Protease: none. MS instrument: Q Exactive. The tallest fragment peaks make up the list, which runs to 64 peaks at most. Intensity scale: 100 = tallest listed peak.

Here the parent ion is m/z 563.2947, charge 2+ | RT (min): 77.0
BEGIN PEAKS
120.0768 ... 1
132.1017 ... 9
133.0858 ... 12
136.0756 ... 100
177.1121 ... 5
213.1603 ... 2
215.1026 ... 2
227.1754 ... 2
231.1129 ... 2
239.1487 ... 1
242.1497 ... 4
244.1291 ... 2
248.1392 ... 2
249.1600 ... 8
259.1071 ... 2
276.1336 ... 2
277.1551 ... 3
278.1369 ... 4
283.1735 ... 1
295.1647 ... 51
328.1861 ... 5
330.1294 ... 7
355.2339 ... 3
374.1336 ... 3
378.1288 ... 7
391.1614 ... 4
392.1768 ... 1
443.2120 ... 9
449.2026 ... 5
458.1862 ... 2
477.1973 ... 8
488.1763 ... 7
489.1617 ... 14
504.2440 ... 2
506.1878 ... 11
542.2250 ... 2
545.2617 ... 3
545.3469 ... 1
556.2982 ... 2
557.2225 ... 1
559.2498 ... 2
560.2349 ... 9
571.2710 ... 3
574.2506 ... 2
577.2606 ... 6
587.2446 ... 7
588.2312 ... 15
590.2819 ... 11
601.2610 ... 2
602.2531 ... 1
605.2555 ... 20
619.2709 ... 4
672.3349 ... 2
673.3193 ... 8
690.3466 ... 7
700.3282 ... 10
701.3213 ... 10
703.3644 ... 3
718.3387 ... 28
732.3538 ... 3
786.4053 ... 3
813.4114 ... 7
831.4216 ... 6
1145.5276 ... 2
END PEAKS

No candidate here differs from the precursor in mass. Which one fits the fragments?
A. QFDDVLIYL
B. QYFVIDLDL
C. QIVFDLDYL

QFDDVLIYL, listed as A. Number of matched b and y ions: 8 for A, 1 for B and 4 for C.

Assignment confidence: 0.99
Annotation: 132.1017 = y1, 136.0756 = imm(Y), 213.1603 = internal-VL, 215.1026 = internal-DV, 227.1754 = internal-LI, 248.1392 = a2, 259.1071 = b2-NH3, 276.1336 = b2, 277.1551 = y2-H2O, 295.1647 = y2, 328.1861 = internal-DVL, 330.1294 = internal-DDV, 374.1336 = b3-NH3, 378.1288 = internal-FDD, 391.1614 = b3, 443.2120 = internal-DDVL, 477.1973 = internal-FDDV, 488.1763 = b4-H2O, 489.1617 = b4-NH3, 506.1878 = b4, 577.2606 = a5, 587.2446 = b5-H2O, 588.2312 = b5-NH3, 605.2555 = b5, 690.3466 = a6, 700.3282 = b6-H2O, 718.3387 = b6, 813.4114 = b7-H2O, 831.4216 = b7